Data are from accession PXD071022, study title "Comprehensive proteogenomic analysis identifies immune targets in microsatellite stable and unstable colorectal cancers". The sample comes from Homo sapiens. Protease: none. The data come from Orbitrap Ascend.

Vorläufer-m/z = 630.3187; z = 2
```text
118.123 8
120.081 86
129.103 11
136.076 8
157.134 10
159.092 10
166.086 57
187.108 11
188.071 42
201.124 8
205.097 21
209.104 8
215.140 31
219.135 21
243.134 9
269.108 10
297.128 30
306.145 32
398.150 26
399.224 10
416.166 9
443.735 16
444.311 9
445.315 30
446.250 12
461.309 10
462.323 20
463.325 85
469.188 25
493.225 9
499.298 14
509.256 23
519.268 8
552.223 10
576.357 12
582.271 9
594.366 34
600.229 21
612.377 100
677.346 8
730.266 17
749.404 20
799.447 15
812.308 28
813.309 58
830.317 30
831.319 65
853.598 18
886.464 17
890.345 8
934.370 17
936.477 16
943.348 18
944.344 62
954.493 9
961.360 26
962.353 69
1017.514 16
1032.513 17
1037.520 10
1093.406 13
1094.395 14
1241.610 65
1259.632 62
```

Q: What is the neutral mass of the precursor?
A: Take the m/z, subtract 1.00728, multiply what remains by 2, and you get 1258.623 Da.

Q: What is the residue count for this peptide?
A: Number of residues: 10.

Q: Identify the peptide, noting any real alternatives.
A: EIMHALKMTW
Confidence: 99%

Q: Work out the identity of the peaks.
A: 159.092 is imm. W, 205.097 is y1, 215.140 is a2, 243.134 is b2, 306.145 is y2, 443.735 is y7(2+), 493.225 is b4-18, 509.256 is y8(2+), 519.268 is b9-18(2+), 582.271 is b5, 677.346 is b6-18, 749.404 is y6, 886.464 is y7, 936.477 is b8-18, 954.493 is b8, 1017.514 is y8, 1037.520 is b9-18, 1259.632 is prec
Probably mixed in: MEHAMETMMF [z=2] - 166.086 is y1, 297.128 is y2, 398.150 is b3, 469.188 is b4, 600.229 is b5, 830.317 is b7, 961.360 is b8